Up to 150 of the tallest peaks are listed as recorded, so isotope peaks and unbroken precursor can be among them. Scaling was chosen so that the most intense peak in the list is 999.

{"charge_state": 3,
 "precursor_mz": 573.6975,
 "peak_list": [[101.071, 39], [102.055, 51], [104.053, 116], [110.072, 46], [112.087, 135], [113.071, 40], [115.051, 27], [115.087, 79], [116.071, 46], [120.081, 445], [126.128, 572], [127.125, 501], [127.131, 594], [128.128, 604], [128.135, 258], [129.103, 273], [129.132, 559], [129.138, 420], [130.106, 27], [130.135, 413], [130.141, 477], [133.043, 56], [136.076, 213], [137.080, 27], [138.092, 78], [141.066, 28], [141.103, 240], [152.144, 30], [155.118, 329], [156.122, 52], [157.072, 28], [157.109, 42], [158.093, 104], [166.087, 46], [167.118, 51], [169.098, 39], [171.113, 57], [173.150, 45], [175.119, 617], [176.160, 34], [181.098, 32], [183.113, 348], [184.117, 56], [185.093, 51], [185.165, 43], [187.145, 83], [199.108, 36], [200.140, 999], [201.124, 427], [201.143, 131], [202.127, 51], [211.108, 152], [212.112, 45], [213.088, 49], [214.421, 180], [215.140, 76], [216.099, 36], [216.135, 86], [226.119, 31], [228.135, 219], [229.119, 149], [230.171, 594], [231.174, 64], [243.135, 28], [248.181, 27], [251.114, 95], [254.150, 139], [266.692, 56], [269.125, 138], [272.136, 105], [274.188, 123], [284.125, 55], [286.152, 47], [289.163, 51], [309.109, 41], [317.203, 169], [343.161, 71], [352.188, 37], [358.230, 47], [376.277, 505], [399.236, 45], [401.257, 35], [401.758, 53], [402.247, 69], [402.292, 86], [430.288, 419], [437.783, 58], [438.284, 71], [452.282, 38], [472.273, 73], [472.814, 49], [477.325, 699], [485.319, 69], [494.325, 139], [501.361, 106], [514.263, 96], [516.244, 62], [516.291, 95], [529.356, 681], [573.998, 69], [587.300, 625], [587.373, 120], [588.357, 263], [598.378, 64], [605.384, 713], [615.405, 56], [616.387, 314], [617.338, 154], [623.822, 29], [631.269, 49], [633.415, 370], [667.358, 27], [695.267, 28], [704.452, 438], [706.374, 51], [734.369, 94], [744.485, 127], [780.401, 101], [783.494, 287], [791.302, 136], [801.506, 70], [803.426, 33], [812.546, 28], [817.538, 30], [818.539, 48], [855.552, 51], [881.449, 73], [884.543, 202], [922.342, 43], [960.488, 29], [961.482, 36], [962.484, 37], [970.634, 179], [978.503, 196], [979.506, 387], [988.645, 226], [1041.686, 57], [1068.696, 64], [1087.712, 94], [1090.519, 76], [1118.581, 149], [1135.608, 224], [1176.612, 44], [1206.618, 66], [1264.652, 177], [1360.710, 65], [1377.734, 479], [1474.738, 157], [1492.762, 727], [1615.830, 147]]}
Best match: SLVSK(+229.16)GTLVQTK(+229.16), probability 99%
Molecular formula: C71[13C]8H141N17[15N]2O22
Mass error: -0.1 ppm
Bond coverage: 8 of 11
Observed mass: 1718.071 Da
Annotation: 101.071 [Q immonium], 126.128 [reporter], 127.125 [reporter], 127.131 [reporter], 128.128 [reporter], 128.135 [reporter], 129.132 [reporter], 129.138 [reporter], 130.135 [reporter], 130.141 [reporter], 183.113 [b2-H2O], 184.117 [b2-H2O 13C], 201.124 [b2], 202.127 [b2 13C], 230.171 [whole tag], 231.174 [whole tag 13C], 376.277 [y1], 401.257 [b6++], 477.325 [y2], 587.373 [y3-H2O], 588.357 [y3-NH3], 605.384 [y3], 704.452 [y4], 744.485 [b5], 783.494 [b6-H2O], 801.506 [b6], 817.538 [y5], 884.543 [b7-H2O]

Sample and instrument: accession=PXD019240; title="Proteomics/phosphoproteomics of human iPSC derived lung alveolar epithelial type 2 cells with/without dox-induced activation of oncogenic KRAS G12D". Sample origin: Homo sapiens. Human iPSC-derived alveolar epithelial type 2 cells (iAEC2s) engineered with a doxycycline-inducible oncogenic KRAS G12D cassette were used to model the earliest events of lung adenocarcinoma initiation. Dox-exposed and vehicle-exposed cells were compared by TMT-labelled deep proteomics and phosphoproteomics; all eight samples were pooled in one TMT set, so every run holds both conditions. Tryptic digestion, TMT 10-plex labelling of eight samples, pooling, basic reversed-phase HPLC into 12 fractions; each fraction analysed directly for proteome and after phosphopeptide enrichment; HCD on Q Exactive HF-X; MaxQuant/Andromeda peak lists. Conditions of this sample: strain: iPSC line with NKX2-1 GFP and SFTPC tdTomato reporters; material: iPSC-derived alveolar epithelial type 2 cells; genotype: doxycycline-inducible KRAS G12D in AAVS1; extract: whole proteome; tmt mix: doxycycline vs vehicle. Protein digestion was performed with trypsin. These spectra were measured on Q Exactive HF-X. Multiply charged fragments may be listed at their singly charged m/z, since the data were charge-deconvoluted.